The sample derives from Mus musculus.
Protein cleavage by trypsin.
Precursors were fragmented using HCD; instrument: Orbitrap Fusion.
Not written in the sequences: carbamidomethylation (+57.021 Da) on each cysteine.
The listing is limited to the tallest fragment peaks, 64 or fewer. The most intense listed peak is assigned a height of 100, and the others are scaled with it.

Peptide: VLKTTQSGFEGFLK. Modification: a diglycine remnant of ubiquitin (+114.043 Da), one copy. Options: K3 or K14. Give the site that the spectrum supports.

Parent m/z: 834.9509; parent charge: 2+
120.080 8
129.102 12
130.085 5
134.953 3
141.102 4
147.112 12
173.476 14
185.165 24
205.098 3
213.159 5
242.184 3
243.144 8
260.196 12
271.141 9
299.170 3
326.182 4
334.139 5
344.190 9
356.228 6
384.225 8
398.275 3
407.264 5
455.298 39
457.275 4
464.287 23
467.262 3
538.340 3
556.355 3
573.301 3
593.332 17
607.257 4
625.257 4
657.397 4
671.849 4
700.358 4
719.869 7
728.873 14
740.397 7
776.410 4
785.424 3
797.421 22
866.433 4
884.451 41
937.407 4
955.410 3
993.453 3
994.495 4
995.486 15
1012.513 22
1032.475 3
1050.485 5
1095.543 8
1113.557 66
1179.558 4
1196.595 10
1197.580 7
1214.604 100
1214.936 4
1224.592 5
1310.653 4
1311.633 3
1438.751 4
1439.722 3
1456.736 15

The site is K3, and the peptide is written VLK(gg)TTQSGFEGFLK. Looking at y8 at 884.451, y10 at 1113.557 and y11 at 1214.604, the match is with K3, not with K14.

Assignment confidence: 99%
Assigned peaks: 120.080 = Imm-F, 129.102 = y1-H2O, 130.085 = y1-NH3, 147.112 = y1, 185.165 = a2, 205.098 = internal GF, 213.159 = b2, 242.184 = y2-H2O, 260.196 = y2, 326.182 = internal K(gg)T-H2O, 334.139 = internal GFE, 344.190 = internal K(gg)T, 356.228 = internal LK(gg), 407.264 = y3, 455.298 = b3, 457.275 = internal LK(gg)T, 464.287 = y4, 538.340 = b4-H2O, 556.355 = b4, 573.301 = internal K(gg)TTQ, 593.332 = y5, 657.397 = b5, 719.869 = y12-H2O++, 728.873 = y12++, 740.397 = y6, 776.410 = y13-H2O++, 785.424 = y13++, 797.421 = y7, 866.433 = y8-H2O, 884.451 = y8, 994.495 = y9-H2O, 995.486 = y9-NH3, 1012.513 = y9, 1095.543 = y10-H2O, 1113.557 = y10, 1196.595 = y11-H2O, 1197.580 = y11-NH3, 1214.604 = y11, 1438.751 = y12-H2O, 1439.722 = y12-NH3, 1456.736 = y12